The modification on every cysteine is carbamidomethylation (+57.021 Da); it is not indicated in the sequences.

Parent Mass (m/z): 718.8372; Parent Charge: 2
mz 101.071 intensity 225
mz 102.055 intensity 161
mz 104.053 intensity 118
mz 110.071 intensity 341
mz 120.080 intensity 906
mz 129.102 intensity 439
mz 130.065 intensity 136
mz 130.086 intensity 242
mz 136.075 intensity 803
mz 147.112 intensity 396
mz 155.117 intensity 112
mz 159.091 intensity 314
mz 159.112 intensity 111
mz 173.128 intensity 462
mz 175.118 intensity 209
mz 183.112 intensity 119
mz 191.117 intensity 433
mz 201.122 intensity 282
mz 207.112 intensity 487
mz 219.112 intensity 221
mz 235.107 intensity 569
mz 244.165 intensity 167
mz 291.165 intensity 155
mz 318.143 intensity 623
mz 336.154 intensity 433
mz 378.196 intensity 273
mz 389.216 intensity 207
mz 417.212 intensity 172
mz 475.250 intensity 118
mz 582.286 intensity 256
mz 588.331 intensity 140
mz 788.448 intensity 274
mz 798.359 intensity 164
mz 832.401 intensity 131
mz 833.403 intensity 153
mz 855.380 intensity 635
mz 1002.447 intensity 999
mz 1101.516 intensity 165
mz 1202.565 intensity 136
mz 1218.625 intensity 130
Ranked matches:
- YATVFGSEGFSSGK: 99%
PTMs: none | Calculated monoisotopic mass: 1435.6620 Da | Precursor mass error: -1.5 ppm | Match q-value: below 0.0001 | Organism: Sparus aurata
Peak identities:
1002.45 y10
120.08 imm(F)
136.08 imm(Y)
855.38 b8
318.14 b3-H2O
235.11 b2
207.11 a2
173.13 TV-CO internal
129.10 y1-H2O
336.15 b3
147.11 y1
201.12 TV internal
378.20 y4
582.29 b5
130.09 y1-NH3
417.21 b4-H2O
1101.52 y11
798.36 y8
102.06 imm(E)
291.17 y3
1202.57 y12
183.11 TV-H2O internal

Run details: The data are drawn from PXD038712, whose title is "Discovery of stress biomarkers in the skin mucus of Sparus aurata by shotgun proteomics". The sample analysed here came from Sparus aurata. Digestion of the proteins employed trypsin. Instrument of acquisition: Q Exactive.